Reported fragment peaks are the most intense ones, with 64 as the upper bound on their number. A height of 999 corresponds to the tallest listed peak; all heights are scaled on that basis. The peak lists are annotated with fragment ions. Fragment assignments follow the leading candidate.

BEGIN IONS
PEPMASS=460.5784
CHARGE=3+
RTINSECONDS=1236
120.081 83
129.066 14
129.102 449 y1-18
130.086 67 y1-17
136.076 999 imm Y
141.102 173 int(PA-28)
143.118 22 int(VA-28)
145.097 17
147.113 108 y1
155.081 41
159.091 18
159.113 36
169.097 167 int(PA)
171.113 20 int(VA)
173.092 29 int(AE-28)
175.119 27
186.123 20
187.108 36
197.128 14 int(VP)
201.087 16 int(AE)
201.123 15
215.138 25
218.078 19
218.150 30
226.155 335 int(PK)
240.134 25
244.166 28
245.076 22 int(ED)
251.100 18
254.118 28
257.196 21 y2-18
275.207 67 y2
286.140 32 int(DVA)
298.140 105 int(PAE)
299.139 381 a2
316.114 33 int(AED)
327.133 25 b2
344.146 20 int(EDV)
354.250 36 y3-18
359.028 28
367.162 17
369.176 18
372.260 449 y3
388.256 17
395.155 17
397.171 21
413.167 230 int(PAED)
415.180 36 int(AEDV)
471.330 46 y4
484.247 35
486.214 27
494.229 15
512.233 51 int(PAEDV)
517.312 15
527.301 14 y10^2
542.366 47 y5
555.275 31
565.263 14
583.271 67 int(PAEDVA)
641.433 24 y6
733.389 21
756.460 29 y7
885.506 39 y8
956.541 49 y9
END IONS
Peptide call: YYPAEDVAVPKK (confidence 99%)
PTMs: none | Molecular formula: C65H98N14O19 | Precursor error: +0.1 ppm | Share of listed intensity explained: 85% | Backbone bonds with an ion: 10 of 11 | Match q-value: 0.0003 | Protein match: 60S ribosomal protein L6 (AA0117_g6467, A0A177DLR6) | Residues: 32-43 | Precursor neutral mass: 1378.713 Da | Order taken from the database: none

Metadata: Live conidia washed in ammonium bicarbonate, shaved with trypsin for 5 min, filtered and dried; secreted proteins purified by C4 SPE and digested. Nano-RSLC C18 reversed-phase, Q Exactive Plus/HF, positive mode, Top10 DDA with HCD. Sample details: organism: Alternaria alternata; material: resting conidia. The enzyme used for digestion was trypsin.